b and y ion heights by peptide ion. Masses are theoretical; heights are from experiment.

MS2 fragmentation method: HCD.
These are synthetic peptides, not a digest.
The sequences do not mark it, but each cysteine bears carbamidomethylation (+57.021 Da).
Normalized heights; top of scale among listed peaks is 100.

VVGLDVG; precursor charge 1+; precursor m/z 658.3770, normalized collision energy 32
    175.108; 12 [y2]
    199.144; 69 [b2]
    256.166; 100 [b3]
    290.135; 7 [y3]
    369.250; 11 [b4]
    403.219; 2 [y4]
    460.240; 3 [y5]
    484.277; 65 [b5]
    559.309; 4 [y6]
    583.345; 9 [b6]

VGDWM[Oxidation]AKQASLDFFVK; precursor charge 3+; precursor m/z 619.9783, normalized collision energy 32
    147.113; 26 [y1]
    157.097; 26 [b2]
    246.181; 28 [y2]
    272.124; 17 [b3]
    393.250; 19 [y3]
    458.203; 4 [b4]
    527.782; 2 [y9++]
    540.318; 40 [y4]
    591.830; 9 [y10++]
    605.239; 5 [b5]
    627.348; 10 [y11++]
    655.345; 28 [y5]
    659.808; 6 [b12++]
    676.276; 8 [b6]
    700.866; 14 [y12++]
    768.429; 17 [y6]
    793.905; 26 [y13++]
    804.371; 4 [b7]
    851.419; 22 [y14++]
    855.461; 38 [y7]
    879.930; 100 [y15++]
    926.498; 37 [y8]
    1054.557; 25 [y9]
    1090.499; 2 [b10]
    1182.652; 12 [y10]
    1253.689; 11 [y11]

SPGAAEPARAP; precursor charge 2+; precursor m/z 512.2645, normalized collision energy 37
    116.071; 5 [y1]
    185.092; 22 [b2]
    187.108; 2 [y2]
    242.114; 42 [b3]
    256.153; 4 [y5++]
    313.151; 15 [b4]
    343.209; 3 [y3]
    356.193; 3 [y7++]
    384.188; 6 [b5]
    414.246; 6 [y4]
    419.214; 3 [b9++]
    468.749; 16 [y10++]
    511.299; 100 [y5]
    513.230; 3 [b6]
    640.341; 29 [y6]
    711.378; 55 [y7]
    782.416; 25 [y8]
    839.437; 73 [y9]
    936.490; 2 [y10]

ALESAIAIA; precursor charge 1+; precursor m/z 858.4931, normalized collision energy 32
    185.128; 42 [b2]
    203.139; 11 [y2]
    274.176; 3 [y3]
    314.171; 26 [b3]
    401.203; 30 [b4]
    472.240; 100 [b5]
    585.324; 53 [b6]
    656.361; 45 [b7]
    769.445; 3 [b8]

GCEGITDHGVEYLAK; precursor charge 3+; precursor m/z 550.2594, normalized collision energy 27
    147.113; 5 [y1]
    218.059; 28 [b2]
    218.150; 6 [y2]
    331.234; 2 [y3]
    347.102; 5 [b3]
    458.748; 7 [y8++]
    494.297; 3 [y4]
    516.261; 4 [y9++]
    566.785; 22 [y10++]
    623.340; 12 [y5]
    651.838; 64 [y12++]
    716.359; 100 [y13++]
    779.430; 8 [y7]
    916.489; 4 [y8]
    1031.516; 3 [y9]
    1132.563; 4 [y10]

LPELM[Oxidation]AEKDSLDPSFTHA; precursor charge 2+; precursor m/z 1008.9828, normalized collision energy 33
    211.144; 10 [b2]
    227.114; 51 [y2]
    328.162; 23 [y3]
    340.187; 33 [b3]
    453.271; 9 [b4]
    475.230; 8 [y4]
    562.262; 3 [y5]
    600.306; 6 [b5]
    659.315; 100 [y6]
    671.343; 4 [b6]
    709.333; 3 [y13++]
    774.342; 5 [y7]
    800.386; 5 [b7]
    839.393; 4 [y15++]
    952.441; 11 [y17++]
    964.459; 4 [b17++]
    974.458; 8 [y9]
    1089.485; 9 [y10]
    1217.580; 8 [y11]
    1243.624; 5 [b11]
    1346.622; 4 [y12]
    1358.651; 19 [b12]
    1417.659; 7 [y13]

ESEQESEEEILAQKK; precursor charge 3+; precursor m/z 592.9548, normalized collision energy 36
    147.113; 20 [y1]
    217.082; 44 [b2]
    237.655; 2 [y4++]
    275.208; 39 [y2]
    294.197; 6 [y5++]
    346.124; 14 [b3]
    350.739; 5 [y6++]
    403.266; 25 [y3]
    415.261; 2 [y7++]
    474.183; 6 [b4]
    474.303; 86 [y4]
    479.782; 9 [y8++]
    544.303; 8 [y9++]
    587.388; 100 [y5]
    587.819; 27 [y10++]
    603.226; 2 [b5]
    652.341; 9 [y11++]
    700.472; 46 [y6]
    716.370; 4 [y12++]
    829.514; 32 [y7]
    958.557; 26 [y8]
    1087.599; 9 [y9]
    1174.631; 11 [y10]
    1303.674; 5 [y11]

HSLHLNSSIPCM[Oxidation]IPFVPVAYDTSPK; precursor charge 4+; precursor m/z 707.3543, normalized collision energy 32
    147.113; 1 [y1]
    244.166; 8 [y2]
    331.198; 4 [y3]
    351.688; 4 [b6++]
    395.204; 4 [b7++]
    432.245; 9 [y4]
    438.720; 17 [b8++]
    465.217; 4 [b12+++]
    475.241; 3 [b4]
    489.251; 23 [y9++]
    495.262; 38 [b9++]
    538.785; 2 [y10++]
    543.788; 5 [b10++]
    547.272; 6 [y5]
    588.325; 4 [b5]
    623.803; 25 [b11++]
    660.845; 4 [y12++]
    697.321; 26 [b12++]
    702.368; 4 [b6]
    710.336; 8 [y6]
    753.863; 17 [b13++]
    781.373; 23 [y7]
    789.400; 3 [b7]
    802.390; 1 [b14++]
    875.924; 2 [b15++]
    876.432; 12 [b8]
    880.441; 7 [y8]
    977.494; 100 [y9]
    989.516; 57 [b9]
    1076.562; 10 [y10]
    1223.631; 6 [y11]
    1320.683; 44 [y12]
    1506.719; 2 [b13]

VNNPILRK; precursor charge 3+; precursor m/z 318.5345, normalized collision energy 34
    147.113; 19 [y1]
    214.119; 16 [b2]
    303.214; 10 [y2]
    313.721; 27 [y5++]
    328.162; 7 [b3]
    416.298; 72 [y3]
    529.382; 40 [y4]
    626.435; 100 [y5]
    740.478; 4 [y6]

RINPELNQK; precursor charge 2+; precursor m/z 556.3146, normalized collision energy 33
    147.113; 22 [y1]
    241.148; 2 [b4++]
    270.192; 5 [b2]
    275.171; 12 [y2]
    305.669; 8 [b5++]
    362.211; 4 [b6++]
    384.235; 57 [b3]
    389.214; 14 [y3]
    419.233; 3 [b7++]
    481.288; 4 [b4]
    483.262; 4 [b8++]
    502.298; 9 [y4]
    610.331; 100 [b5]
    723.415; 67 [b6]
    728.394; 8 [y6]
    837.458; 82 [b7]
    842.437; 1 [y7]
    965.516; 27 [b8]